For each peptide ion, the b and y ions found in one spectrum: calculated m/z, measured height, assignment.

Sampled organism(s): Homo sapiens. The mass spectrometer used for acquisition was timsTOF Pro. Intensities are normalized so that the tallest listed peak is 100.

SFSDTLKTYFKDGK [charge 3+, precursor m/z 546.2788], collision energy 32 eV
<pre>
mass=319.161, height=100 y3
mass=447.256, height=55 y4
mass=493.769, height=74 y8^2
mass=538.214, height=55 b5
mass=594.325, height=53 y5
mass=600.835, height=79 y10^2
mass=658.348, height=67 y11^2
mass=701.864, height=67 y12^2
mass=757.388, height=30 y6
mass=775.398, height=63 y13^2
mass=858.436, height=51 y7
mass=986.531, height=41 y8
</pre>

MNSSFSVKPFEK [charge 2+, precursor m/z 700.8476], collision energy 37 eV
<pre>
mass=333.123, height=75 b3
mass=423.224, height=100 y3
mass=520.277, height=54 y4
mass=648.372, height=68 y5
mass=834.472, height=40 y7
mass=981.540, height=27 y8
mass=1068.572, height=64 y9
mass=1155.604, height=40 y10
mass=1269.647, height=41 y11
</pre>

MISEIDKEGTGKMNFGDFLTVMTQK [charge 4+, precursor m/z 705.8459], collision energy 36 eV
<pre>
mass=245.132, height=74 b2
mass=332.164, height=71 b3
mass=376.219, height=69 y3
mass=461.206, height=71 b4
mass=507.260, height=96 y4
mass=606.328, height=89 y5
mass=689.317, height=48 b6
mass=707.376, height=100 y6
mass=817.412, height=17 b7
mass=820.460, height=32 y7
mass=830.415, height=71 y14^2
mass=927.424, height=69 b17^2
mass=946.455, height=20 b8
mass=967.528, height=46 y8
mass=1000.958, height=38 b18^2
mass=1003.477, height=68 b9
mass=1066.529, height=34 y19^2
mass=1124.043, height=58 y20^2
mass=1139.577, height=49 y10
mass=1286.645, height=30 y11
</pre>

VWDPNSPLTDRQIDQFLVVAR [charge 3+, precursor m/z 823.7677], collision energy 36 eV
<pre>
mass=286.155, height=33 b2
mass=401.182, height=40 b3
mass=444.293, height=59 y4
mass=557.377, height=15 y5
mass=780.928, height=41 y13^2
mass=832.504, height=35 y7
mass=929.513, height=55 y16^2
mass=947.531, height=27 y8
mass=986.534, height=50 y17^2
mass=1035.061, height=100 y18^2
mass=1092.574, height=41 y19^2
mass=1185.614, height=22 y20^2
</pre>

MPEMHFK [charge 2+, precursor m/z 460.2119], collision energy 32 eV
<pre>
mass=294.181, height=43 y2
mass=358.143, height=59 b3
mass=431.240, height=84 y3
mass=562.281, height=100 y4
mass=691.323, height=100 y5
mass=788.376, height=63 y6
</pre>

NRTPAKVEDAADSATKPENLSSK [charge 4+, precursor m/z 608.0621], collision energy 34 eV
<pre>
mass=372.199, height=66 b3
mass=384.230, height=97 b7^2
mass=451.751, height=100 y8^2
mass=540.289, height=50 b5
mass=548.304, height=55 y5
mass=577.302, height=44 b11^2
mass=634.815, height=88 b12^2
mass=668.384, height=68 b6
mass=674.341, height=55 y13^2
mass=677.346, height=33 y6
mass=709.860, height=59 y14^2
mass=767.373, height=60 y15^2
mass=767.452, height=46 b7
mass=774.399, height=81 y7
mass=902.494, height=36 y8
mass=1003.542, height=19 y9
mass=1011.522, height=52 b9
</pre>

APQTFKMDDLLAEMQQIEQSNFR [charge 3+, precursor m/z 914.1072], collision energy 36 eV
<pre>
mass=322.187, height=100 y2
mass=436.230, height=55 y3
mass=523.262, height=44 y4
mass=545.272, height=49 b5
mass=575.286, height=62 y9^2
mass=630.818, height=68 b11^2
mass=640.806, height=71 y10^2
mass=651.321, height=66 y5
mass=666.337, height=31 b12^2
mass=730.858, height=42 b13^2
mass=740.846, height=59 y12^2
mass=780.363, height=46 y6
mass=796.378, height=42 b14^2
mass=797.388, height=51 y13^2
mass=860.408, height=55 b15^2
mass=893.448, height=65 y7
mass=924.437, height=37 b16^2
mass=980.979, height=33 b17^2
mass=1021.506, height=48 y8
mass=1045.500, height=55 b18^2
mass=1147.545, height=31 b10
mass=1149.565, height=42 y9
mass=1260.629, height=29 b11
mass=1280.605, height=24 y10
mass=1331.666, height=43 b12
</pre>

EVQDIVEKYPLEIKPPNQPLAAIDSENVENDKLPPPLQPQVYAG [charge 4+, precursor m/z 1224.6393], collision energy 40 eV
<pre>
mass=634.320, height=100 y6
mass=762.378, height=24 y7
mass=875.462, height=33 y8
mass=972.515, height=43 y9
mass=1104.557, height=42 b9
mass=1166.620, height=44 y11
</pre>

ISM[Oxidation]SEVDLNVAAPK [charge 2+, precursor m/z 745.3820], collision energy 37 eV
<pre>
mass=244.166, height=37 y2
mass=315.203, height=63 y3
mass=348.159, height=97 b3
mass=435.191, height=93 b4
mass=564.233, height=63 b5
mass=663.302, height=23 b6
mass=712.435, height=53 y7
mass=827.462, height=58 y8
mass=926.531, height=100 y9
mass=1055.573, height=36 y10
mass=1142.605, height=30 y11
mass=1376.673, height=47 y13
</pre>

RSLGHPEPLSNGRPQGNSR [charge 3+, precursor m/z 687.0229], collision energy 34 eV
<pre>
mass=433.215, height=79 y4
mass=749.897, height=69 b14^2
mass=813.927, height=100 b15^2
mass=814.428, height=68 y7
mass=899.459, height=6 b17^2
mass=1072.524, height=29 y10
mass=1401.735, height=6 b13
</pre>

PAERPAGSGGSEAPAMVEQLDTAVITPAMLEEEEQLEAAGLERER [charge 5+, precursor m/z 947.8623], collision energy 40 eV
<pre>
mass=454.241, height=31 b4
mass=515.767, height=90 y9^2
mass=548.755, height=60 b12^2
mass=584.273, height=86 b13^2
mass=632.799, height=48 b14^2
mass=668.318, height=75 b15^2
mass=702.389, height=7 y5
mass=733.838, height=100 b16^2
mass=783.372, height=36 b17^2
mass=847.894, height=84 b18^2
mass=880.427, height=25 b10
mass=911.923, height=63 b19^2
mass=968.465, height=50 b20^2
mass=1016.486, height=69 y17^2
mass=1025.979, height=86 b21^2
mass=1052.005, height=48 y18^2
mass=1100.531, height=36 y19^2
mass=1112.021, height=46 b23^2
mass=1151.055, height=63 y20^2
mass=1167.539, height=13 b13
mass=1207.597, height=70 y21^2
mass=1257.131, height=69 y22^2
mass=1457.229, height=28 y26^2
</pre>

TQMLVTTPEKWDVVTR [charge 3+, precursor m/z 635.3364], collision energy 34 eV
<pre>
mass=230.114, height=55 b2
mass=361.154, height=54 b3
mass=474.303, height=51 y4
mass=565.304, height=62 y9^2
mass=615.828, height=100 y10^2
mass=666.351, height=79 y11^2
mass=715.886, height=80 y12^2
mass=775.402, height=62 b7
mass=775.410, height=39 y6
mass=837.948, height=78 y14^2
mass=1129.600, height=43 y9
mass=1331.695, height=19 y11
</pre>